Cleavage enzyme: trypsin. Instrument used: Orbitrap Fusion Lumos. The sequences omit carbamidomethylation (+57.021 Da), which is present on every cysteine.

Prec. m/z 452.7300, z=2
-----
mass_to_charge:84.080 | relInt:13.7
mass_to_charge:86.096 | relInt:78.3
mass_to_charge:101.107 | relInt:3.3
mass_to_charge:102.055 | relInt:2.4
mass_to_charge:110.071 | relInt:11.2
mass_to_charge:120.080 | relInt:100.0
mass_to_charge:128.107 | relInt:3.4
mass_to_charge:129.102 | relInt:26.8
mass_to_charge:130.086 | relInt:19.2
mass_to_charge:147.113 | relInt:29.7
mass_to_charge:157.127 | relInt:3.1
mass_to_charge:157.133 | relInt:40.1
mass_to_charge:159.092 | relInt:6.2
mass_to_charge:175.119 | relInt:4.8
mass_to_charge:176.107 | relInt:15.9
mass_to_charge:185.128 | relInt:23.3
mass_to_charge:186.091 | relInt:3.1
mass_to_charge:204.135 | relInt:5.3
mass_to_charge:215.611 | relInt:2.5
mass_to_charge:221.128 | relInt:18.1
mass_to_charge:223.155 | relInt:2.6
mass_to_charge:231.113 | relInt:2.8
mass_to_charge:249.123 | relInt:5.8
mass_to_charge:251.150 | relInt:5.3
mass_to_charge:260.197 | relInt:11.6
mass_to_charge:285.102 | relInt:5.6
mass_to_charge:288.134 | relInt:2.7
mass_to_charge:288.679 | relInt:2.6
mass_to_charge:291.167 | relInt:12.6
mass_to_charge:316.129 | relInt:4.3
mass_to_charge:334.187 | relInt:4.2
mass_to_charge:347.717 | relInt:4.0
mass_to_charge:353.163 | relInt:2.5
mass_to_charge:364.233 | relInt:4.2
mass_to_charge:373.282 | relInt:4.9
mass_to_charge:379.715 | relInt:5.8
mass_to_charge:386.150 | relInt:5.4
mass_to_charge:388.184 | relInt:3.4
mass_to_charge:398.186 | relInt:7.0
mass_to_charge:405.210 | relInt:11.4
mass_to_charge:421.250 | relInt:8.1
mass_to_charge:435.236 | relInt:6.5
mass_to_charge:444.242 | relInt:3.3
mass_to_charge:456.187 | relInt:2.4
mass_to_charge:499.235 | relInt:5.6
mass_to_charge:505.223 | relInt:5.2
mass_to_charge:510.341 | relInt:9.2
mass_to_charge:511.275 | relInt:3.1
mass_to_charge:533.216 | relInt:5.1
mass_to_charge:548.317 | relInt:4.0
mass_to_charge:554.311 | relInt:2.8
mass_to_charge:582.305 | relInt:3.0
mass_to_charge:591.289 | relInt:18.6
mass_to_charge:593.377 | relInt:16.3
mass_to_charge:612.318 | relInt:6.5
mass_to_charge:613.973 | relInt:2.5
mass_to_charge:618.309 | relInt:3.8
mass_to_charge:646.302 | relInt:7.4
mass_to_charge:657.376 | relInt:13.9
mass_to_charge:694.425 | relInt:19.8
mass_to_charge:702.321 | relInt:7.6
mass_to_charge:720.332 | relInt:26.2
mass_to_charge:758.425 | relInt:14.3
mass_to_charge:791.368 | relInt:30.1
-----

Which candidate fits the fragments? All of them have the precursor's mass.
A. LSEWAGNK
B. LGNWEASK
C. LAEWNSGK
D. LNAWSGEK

C: LAEWNSGK.

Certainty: secure
What each peak is: 86.096: L/I immonium | 157.133: a(2) | 791.368: y(7) | 147.113: y(1) | 129.102: y(1)-H2O | 720.332: y(6) | 185.128: b(2) | 130.086: y(1)-NH3 | 591.289: y(5) | 84.080: K-NH3 immonium | 291.167: y(3) | 405.210: y(4) | 702.321: y(6)-H2O | 159.092: W immonium | 204.135: y(2) | 316.129: internal EW | 388.184: y(4)-NH3 | 101.107: K immonium | 288.134: internal EW-CO | 102.055: E immonium